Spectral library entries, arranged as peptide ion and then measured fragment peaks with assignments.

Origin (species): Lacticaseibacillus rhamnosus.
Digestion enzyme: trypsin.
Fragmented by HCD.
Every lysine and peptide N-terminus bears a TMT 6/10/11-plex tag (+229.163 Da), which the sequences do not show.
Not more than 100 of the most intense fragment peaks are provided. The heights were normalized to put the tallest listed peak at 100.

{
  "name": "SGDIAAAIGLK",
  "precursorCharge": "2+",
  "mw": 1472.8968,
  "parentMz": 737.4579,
  "ions": [[122.80, 13], [122.81, 10], [122.82, 12], [122.83, 9], [124.53, 6], [139.14, 6], [150.59, 11], [150.61, 6], [151.61, 9], [151.62, 7], [151.63, 7], [176.16, 7], [188.16, 9], [190.32, 8], [190.33, 11], [191.88, 11], [191.90, 14], [191.91, 12], [191.92, 8], [228.88, 18], [228.90, 10], [230.17, 90, "whole tag"], [248.57, 8], [248.60, 8], [250.61, 11], [250.64, 12], [250.65, 11], [250.66, 10], [278.27, 7], [315.26, 7], [331.35, 7], [343.25, 10], [376.28, 38, "y1"], [434.26, 10], [487.16, 6], [487.19, 8], [487.23, 13], [487.27, 9], [489.25, 52, "b3"], [491.18, 9], [491.25, 17], [491.32, 9], [546.38, 17, "y3"], [563.30, 19], [602.33, 20, "b4"], [619.36, 13], [630.75, 7], [659.46, 15, "y4"], [673.38, 17, "b5"], [704.94, 8], [705.44, 17], [705.94, 20], [710.37, 18], [715.45, 26], [715.78, 21], [717.03, 7], [728.45, 10, "prec-H2O²⁺"], [729.39, 8], [730.50, 11, "y5"], [744.41, 12, "b6"], [761.27, 15], [761.35, 10], [766.43, 17], [767.42, 13], [767.57, 28], [767.67, 10], [767.78, 11], [801.54, 17, "y6"], [815.45, 27, "b7"], [857.44, 7], [872.58, 10, "y7"], [913.49, 9], [928.53, 13, "b8"], [971.48, 11], [985.67, 15, "y8"], [1042.56, 8], [1064.02, 8], [1068.62, 8], [1118.53, 8], [1137.97, 8], [1156.60, 7], [1246.63, 17], [1300.65, 11], [1315.78, 28], [1316.78, 49], [1317.67, 46], [1318.66, 100], [1325.44, 11], [1353.40, 9], [1383.71, 8]]
}
Reliability: firm